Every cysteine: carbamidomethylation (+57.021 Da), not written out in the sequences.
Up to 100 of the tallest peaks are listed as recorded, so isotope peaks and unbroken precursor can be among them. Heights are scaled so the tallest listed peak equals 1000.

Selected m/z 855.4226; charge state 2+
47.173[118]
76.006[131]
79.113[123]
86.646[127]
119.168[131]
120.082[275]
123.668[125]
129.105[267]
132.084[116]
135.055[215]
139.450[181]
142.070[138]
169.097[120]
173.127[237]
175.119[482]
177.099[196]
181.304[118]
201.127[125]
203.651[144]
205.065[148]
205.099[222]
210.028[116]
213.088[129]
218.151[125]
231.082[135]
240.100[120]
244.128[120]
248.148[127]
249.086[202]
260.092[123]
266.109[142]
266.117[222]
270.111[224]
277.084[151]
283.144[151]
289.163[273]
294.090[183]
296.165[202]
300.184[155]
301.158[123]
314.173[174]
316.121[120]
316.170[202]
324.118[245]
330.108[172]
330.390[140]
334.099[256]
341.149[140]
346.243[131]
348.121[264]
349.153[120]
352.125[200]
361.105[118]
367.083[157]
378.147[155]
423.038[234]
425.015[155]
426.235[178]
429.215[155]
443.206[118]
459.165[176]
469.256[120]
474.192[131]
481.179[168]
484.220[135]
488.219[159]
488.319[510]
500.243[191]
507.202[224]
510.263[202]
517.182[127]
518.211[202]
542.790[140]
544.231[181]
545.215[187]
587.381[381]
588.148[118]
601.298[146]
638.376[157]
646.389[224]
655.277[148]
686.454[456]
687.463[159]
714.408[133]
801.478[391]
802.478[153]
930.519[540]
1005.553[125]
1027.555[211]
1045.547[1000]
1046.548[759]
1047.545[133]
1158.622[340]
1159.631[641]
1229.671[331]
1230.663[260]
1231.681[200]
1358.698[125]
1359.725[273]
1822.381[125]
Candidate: FGM[+15.9949]EALDEDVVSLLR
Estimated confidence: 0.99
Also possible: none in contention
Calculated monoisotopic mass: 1708.8342 Da
Explained intensity: 38%
Bond coverage: 11 of 14
From protein: DNA topoisomerase 2 (CHLRE_01g009250v5, A0A2K3E5A0)
Protein positions: 240-254
Measured neutral mass: 1708.831 Da
Order not fixed by the main ion series: F1-G2, S12-L14
Explained peaks: 1045.547 (y_9); 1046.548 (y_9 13C); 930.519 (y_8); 488.319 (y_4); 175.119 (y_1); 686.454 (y_6); 801.478 (y_7); 587.381 (y_5); 1158.622 (y_10); 1229.671 (y_11); 120.082 (imm(F)); 348.121 (internal M[+15.9949]EA); 1230.663 (y_11 13C); 205.099 (b_2); 1027.555 (y_9-H2O); 352.125 (b_3); 177.099 (a_2); 330.108 (internal M[+15.9949]EA-H2O); 481.179 (b_4); 687.463 (y_6 13C); 802.478 (y_7 13C); 601.298 (b_6-CH4SO); 1047.545 (y_9 13C2); 1358.698 (y_12)

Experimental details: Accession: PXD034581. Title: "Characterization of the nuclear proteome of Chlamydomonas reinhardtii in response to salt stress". The sample analysed here came from Chlamydomonas reinhardtii. The study examines how the green alga Chlamydomonas reinhardtii adapts to moderate salt stress, which raises neutral lipid content without slowing growth. Exponential-phase cultures were given 0.1 M NaCl or plain TAP medium for 24 hours, and the nuclear proteome was compared in three biological replicates per condition. Conditions of this sample: strain: CC-503 cw92 mt+; material: cells; extract: nuclear proteins; medium: TAP medium; time: 24 h. Proteins were digested with trypsin. MS instrument: maXis.